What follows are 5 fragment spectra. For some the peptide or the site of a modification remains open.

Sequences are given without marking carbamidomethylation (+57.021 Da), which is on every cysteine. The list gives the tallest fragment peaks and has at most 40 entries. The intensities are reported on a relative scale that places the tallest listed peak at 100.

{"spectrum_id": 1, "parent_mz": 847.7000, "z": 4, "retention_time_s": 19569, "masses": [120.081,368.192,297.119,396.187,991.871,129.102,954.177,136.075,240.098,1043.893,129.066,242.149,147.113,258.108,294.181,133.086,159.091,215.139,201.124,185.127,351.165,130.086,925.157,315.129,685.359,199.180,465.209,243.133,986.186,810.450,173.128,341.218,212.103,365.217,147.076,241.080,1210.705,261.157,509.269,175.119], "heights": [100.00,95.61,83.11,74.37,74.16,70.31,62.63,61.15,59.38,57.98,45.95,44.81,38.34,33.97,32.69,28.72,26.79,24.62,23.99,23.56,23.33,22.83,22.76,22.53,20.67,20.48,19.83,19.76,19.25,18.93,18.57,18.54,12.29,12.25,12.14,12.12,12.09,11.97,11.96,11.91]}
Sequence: EQGVLSFWRGNLANVIRYFPTQALNFAFK picked at isotope +1
P(correct): 0.45
Alternative assignments: EQGVLSFWRGN(deam)LANVIRYFPTQALNFAFK (0.15); EQGVLSFWRGNLAN(deam)VIRYFPTQALNFAFK (0.15); EQGVLSFWRGNLANVIRYFPTQ(deam)ALNFAFK (0.10)
Peak assignments, taking the likeliest candidate: 147.11 (y1), 294.18 (y2), 365.22 (y3), 810.45 (y7), 925.16 (y23(3+)), 954.18 (y24(3+)), 991.87 (y25(3+)), 1043.89 (y27(3+)), 258.11 (b2), 315.13 (b3), 129.10 (y1-18), 130.09 (y1-17), 240.10 (b2-18), 241.08 (b2-17), 297.12 (b3-18), 396.19 (b4-18), 509.27 (b5-18), 685.36 (b12-18(2+)), 173.13 (int(LS-28)), 185.13 (int(LA)), 201.12 (int(LS)), 120.08 (immonium F), 136.08 (immonium Y), 159.09 (immonium W)

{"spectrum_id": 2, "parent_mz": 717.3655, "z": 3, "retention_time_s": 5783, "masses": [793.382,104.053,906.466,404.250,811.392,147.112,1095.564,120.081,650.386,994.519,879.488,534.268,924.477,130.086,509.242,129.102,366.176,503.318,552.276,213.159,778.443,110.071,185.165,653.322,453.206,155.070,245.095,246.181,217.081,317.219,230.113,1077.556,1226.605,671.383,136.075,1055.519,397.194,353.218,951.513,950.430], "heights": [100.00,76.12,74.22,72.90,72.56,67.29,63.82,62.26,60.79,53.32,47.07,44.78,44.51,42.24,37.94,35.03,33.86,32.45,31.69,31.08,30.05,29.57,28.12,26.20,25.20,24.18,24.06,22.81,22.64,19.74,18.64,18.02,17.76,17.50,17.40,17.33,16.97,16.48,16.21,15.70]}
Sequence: N(deam)LHSVTGTLMTDTQFVSAVK
P(correct): 0.99
Chemical formula: C93H152N24O32S; Mass error: +1.0 ppm
Peak assignments: 147.11 (y1), 246.18 (y2), 317.22 (y3), 404.25 (y4), 503.32 (y5), 650.39 (y6), 778.44 (y7), 879.49 (y8), 994.52 (y9), 1095.56 (y10), 1226.61 (y11), 366.18 (b3), 453.21 (b4), 552.28 (b5), 653.32 (b6), 811.39 (b8), 924.48 (b9), 1055.52 (b10), 129.10 (y1-18), 130.09 (y1-17), 1077.56 (y10-18), 534.27 (b5-18), 793.38 (b8-18), 397.19 (b8-18(2+)), 906.47 (b9-18), 217.08 (int(TD)), 230.11 (int(TQ)), 104.05 (immonium M), 110.07 (immonium H), 120.08 (immonium F)

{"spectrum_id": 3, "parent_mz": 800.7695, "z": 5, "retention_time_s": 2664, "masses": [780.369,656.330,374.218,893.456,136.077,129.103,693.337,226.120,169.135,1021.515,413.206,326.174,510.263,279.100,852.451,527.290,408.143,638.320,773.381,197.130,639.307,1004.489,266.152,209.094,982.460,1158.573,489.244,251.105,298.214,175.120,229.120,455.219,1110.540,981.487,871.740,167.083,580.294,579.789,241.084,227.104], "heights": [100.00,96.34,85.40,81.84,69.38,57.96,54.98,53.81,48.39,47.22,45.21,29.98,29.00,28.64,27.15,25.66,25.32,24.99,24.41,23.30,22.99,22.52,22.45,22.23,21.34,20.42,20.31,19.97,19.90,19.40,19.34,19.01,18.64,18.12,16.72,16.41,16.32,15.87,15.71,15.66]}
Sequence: DKPSVEPVEEYDYEDLKESSN(deam)SVSNHQLSGFDQAR
P(correct): 0.80
Alternative assignments: DKPSVEPVEEYDYEDLKESSNSVSN(deam)HQLSGFDQAR (0.10); something unlisted (0.10)
Same sequence; the site is what is uncertain.
Peak assignments, taking the likeliest candidate: 175.12 (y1), 374.22 (y3), 489.24 (y4), 693.34 (y6), 780.37 (y7), 893.46 (y8), 1021.52 (y9), 1158.57 (y10), 579.79 (y10(2+)), 773.38 (y14(2+)), 527.29 (b5), 656.33 (b6), 852.45 (b8), 981.49 (b9), 1110.54 (b10), 1004.49 (y9-17), 226.12 (b2-18), 227.10 (b2-17), 510.26 (b5-17), 638.32 (b6-18), 639.31 (b6-17), 169.14 (int(PV-28)), 197.13 (int(PV)), 229.12 (int(VE)), 251.11 (int(YD-28)), 279.10 (int(YD)), 326.17 (int(VEP)), 408.14 (int(EYD)), 413.21 (int(PSVE)), 455.22 (int(EPVE)), 136.08 (immonium Y), 580.29 (y10(2+)+i)

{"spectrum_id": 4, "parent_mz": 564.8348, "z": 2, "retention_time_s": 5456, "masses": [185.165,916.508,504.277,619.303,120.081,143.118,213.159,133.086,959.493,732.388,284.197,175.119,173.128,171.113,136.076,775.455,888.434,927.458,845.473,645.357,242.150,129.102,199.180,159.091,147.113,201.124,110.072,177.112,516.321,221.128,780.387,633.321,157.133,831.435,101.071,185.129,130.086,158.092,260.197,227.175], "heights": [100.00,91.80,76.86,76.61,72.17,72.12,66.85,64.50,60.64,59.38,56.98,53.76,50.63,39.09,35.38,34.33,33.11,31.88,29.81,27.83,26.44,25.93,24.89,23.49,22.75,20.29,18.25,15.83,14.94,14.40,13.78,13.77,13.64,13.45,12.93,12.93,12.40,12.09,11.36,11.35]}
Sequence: LVALLN(deam)TLDR
P(correct): 0.99
Chemical formula: C50H89N13O16; Mass error: +0.0 ppm
Peak assignments: 175.12 (y1), 504.28 (y4), 619.30 (y5), 732.39 (y6), 845.47 (y7), 916.51 (y8), 213.16 (b2), 284.20 (b3), 158.09 (y1-17), 185.17 (a2), 143.12 (int(VA-28)), 157.13 (int(AL-28)), 171.11 (int(VA)), 185.13 (int(AL)), 199.18 (int(LL-28)), 227.18 (int(LL))

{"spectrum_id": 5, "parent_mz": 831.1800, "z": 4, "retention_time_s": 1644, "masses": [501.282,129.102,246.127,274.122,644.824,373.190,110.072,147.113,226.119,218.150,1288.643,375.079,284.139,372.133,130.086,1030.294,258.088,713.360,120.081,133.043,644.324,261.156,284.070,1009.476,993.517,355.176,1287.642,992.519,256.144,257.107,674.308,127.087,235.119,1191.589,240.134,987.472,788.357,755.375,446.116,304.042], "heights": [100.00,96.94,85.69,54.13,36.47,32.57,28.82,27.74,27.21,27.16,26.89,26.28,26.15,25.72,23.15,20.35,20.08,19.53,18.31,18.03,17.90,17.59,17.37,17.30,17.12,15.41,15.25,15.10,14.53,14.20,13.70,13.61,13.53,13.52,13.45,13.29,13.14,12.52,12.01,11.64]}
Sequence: CLVEKGDVAFVKHQTVPQNTGGKNPDPWAK picked at isotope +1
P(correct): 0.60
Alternative assignments: something unlisted (0.40)
Peak assignments: 147.11 (y1), 218.15 (y2), 501.28 (y4), 713.36 (y6), 755.38 (y14(2+)), 274.12 (b2), 373.19 (b3), 129.10 (y1-18), 130.09 (y1-17), 355.18 (b3-18), 133.04 (a1), 246.13 (a2), 226.12 (int(PQ)), 256.14 (int(PW-28)), 284.14 (int(PW)), 110.07 (immonium H), 120.08 (immonium F)

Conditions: Sample origin: Homo sapiens. Digestion: trypsin. Which fragmentation method? HCD.